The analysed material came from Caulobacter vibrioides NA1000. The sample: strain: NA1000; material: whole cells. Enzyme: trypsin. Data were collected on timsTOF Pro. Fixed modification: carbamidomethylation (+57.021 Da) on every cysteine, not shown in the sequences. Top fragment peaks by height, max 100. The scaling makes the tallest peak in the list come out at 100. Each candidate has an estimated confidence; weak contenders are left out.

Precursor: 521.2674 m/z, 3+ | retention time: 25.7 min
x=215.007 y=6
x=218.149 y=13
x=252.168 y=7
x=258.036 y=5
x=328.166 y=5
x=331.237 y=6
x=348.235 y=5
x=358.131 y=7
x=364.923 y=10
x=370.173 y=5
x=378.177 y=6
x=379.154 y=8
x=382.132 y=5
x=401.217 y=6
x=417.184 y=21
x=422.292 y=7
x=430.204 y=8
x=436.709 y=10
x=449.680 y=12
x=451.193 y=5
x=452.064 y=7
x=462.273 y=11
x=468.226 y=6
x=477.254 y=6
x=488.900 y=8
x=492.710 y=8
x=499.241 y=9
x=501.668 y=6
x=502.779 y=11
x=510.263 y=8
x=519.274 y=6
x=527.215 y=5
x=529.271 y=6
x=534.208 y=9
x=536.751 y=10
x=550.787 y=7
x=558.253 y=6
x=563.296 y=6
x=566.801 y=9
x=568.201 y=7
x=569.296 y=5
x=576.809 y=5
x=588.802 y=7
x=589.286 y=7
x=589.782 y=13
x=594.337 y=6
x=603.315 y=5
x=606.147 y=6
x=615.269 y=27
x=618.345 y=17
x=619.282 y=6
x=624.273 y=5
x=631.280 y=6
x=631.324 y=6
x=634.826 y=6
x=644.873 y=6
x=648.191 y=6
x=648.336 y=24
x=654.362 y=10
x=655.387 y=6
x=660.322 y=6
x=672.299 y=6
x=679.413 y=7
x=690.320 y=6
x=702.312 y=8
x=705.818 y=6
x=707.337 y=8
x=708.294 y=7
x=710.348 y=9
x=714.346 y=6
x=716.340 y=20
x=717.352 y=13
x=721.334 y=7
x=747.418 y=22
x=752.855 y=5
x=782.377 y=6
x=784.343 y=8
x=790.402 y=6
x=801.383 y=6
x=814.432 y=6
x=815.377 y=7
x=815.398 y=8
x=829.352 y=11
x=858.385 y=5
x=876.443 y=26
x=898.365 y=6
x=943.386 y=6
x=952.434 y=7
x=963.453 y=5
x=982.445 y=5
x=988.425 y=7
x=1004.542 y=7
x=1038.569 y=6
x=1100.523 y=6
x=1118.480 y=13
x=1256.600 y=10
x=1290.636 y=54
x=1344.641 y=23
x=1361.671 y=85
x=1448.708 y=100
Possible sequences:
- ISANGDKEVGEMIAK - very high
Formula: C65H112N18O24S | Calculated monoisotopic mass: 1560.7818 Da | Error: -0.9 ppm | Protein: Chaperonin GroEL (groEL, B8H163) | Taxon: Caulobacter vibrioides | Neutral mass: 1560.780 Da | Peptide ends: one end was not made by the enzyme | Order not fixed by the main ion series: G5-D6, G10-E11, A14-K15
Peak annotations:
y2	218.149
y3	331.237
int. VGEM	417.184
y4	462.273
y9^2	502.779
b6	558.253
y11^2	588.802
y6-17	631.324
y6	648.336
y14-17^2	716.340
y7	747.418
b8	815.398
y8	876.443
y9	1004.542
b11	1100.523
y12	1290.636
b13	1344.641
y13	1361.671
y14	1448.708